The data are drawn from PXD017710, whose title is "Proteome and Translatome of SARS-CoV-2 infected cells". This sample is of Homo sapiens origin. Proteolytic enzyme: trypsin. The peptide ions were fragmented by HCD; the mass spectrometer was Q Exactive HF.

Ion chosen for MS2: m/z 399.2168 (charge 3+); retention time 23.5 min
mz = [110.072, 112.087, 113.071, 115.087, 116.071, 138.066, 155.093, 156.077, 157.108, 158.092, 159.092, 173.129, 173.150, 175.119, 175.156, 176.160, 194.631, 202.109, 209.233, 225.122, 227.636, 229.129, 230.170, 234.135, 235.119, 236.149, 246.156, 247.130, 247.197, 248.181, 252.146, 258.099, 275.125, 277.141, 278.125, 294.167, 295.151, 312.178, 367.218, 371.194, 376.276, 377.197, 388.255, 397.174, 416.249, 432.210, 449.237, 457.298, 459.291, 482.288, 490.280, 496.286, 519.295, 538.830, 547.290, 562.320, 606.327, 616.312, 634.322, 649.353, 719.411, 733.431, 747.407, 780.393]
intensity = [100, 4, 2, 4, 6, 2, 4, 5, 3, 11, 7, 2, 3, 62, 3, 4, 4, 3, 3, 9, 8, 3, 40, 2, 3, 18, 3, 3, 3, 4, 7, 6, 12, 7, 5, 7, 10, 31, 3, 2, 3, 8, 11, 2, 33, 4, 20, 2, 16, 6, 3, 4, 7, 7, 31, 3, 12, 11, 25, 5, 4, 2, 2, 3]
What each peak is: 110.072: imm. H; 175.119: y1; 230.170: whole tag; 416.249: b1; 547.290: b2; 312.178: y2; 634.322: b3; 449.237: y3; 606.327: a3; 275.125: int. HH; 388.255: a1; 158.092: y1-NH3; 616.312: b3-H2O; 295.151: y2-NH3; 225.122: y3++; 519.295: a2; 159.092: imm. W; 294.167: y2-H2O; 649.353: y5; 112.087: imm. R-NH3; 719.411: a4; 432.210: y3-NH3; 157.108: y1-H2O; 780.393: y6; 562.320: y4; 247.130: int. HH-CO; 747.407: b4
Suggested sequence: [+229.1629]-WMSLHHR (99%)
Molecular formula: C51[13C]4H83N16[15N]O11S; Share of listed intensity explained: 73%; Backbone bonds with an ion: 6 of 6; Protein: Platelet-activating factor acetylhydrolase IB subunit alpha1 (PAFAH1B3, Q15102); Observed mass: 1194.629 Da; Residues whose order the peaks leave open: none